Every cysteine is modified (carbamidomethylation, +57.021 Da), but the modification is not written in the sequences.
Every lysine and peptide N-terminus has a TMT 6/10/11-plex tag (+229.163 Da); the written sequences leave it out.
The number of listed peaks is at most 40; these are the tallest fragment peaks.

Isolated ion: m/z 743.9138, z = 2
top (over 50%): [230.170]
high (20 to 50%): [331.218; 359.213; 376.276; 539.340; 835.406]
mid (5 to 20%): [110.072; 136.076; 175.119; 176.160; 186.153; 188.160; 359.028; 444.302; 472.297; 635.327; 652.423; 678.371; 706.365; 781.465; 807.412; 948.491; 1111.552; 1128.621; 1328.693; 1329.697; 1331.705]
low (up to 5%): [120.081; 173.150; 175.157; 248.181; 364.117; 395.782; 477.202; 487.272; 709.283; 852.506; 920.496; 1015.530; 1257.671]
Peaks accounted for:
136.076	imm. Y
230.170	cleaved tag
331.218	a1
359.213	b1
364.117	internal M[Dioxidation]AE
376.276	y1
444.302	a2
472.297	b2
477.202	internal IM[Dioxidation]AE
539.340	y2
635.327	b3
652.423	y3
678.371	a4
706.365	b4
781.465	y4
807.412	a5
835.406	b5
852.506	y5
920.496	a6
948.491	b6
1015.530	y6
1111.552	b7
1128.621	y7
Shortlist:
1. EIM[Dioxidation]AEIYK | fairly confident
Modifications: dioxidation on M3; Mass error: -1.6 ppm; Cleavages seen: 7 of 7; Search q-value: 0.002; Measured neutral mass: 1485.813 Da; Residues the ladder does not order: none

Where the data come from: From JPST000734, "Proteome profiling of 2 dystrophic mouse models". The sample was prepared from Mus musculus. Conditions of this sample: strain: C57BL/6 background; material: tibialis anterior muscle; health: mixed: healthy and Duchenne muscular dystrophy models; time: 80 weeks of age; multiplexed genotypes: wild type, mdx, mdx52 (3 mice each); fraction: IEF fraction 47. Peptides were generated by digestion with trypsin. Instrument: Q Exactive (fragmentation by HCD).